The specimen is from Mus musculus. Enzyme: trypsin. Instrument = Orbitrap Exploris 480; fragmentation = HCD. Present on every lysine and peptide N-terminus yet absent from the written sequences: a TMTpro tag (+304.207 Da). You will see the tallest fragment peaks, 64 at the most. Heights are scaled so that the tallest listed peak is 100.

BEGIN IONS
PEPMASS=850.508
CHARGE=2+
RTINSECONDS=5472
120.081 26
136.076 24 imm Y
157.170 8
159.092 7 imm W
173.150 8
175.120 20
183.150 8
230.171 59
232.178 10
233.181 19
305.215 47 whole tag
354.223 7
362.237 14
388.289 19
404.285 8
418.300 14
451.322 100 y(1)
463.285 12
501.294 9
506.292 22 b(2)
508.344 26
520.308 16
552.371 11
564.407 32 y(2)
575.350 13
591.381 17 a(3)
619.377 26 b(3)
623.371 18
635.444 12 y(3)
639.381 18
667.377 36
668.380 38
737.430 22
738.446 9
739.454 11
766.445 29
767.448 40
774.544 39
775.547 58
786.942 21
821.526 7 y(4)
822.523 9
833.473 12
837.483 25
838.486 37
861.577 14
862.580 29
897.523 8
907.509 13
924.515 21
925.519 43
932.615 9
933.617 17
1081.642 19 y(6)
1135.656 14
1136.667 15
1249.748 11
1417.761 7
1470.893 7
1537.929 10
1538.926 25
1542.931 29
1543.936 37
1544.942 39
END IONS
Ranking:
1) SNIPYWAIK [0.99]
Modifications: only the fixed ones
Chemical formula: C69[13C]14H128N14[15N]4O19
Bonds covered: 6 of 8
Source protein: Cathepsin F (Ctsf, Q9R013)
Protein positions: 420-428
Organism: Mus musculus
Observed mass: 1699.001 Da
Residues whose order the peaks leave open: S1-N2, P4-Y5
Likely interfering peptide: GTGFVASPLLK (2+, m/z 849.53): 463.285 b(2), 520.308 b(3), 667.377 b(4), 766.445 b(5), 774.544 y(4), 837.483 b(6), 861.577 y(5), 924.515 b(7), 932.615 y(6)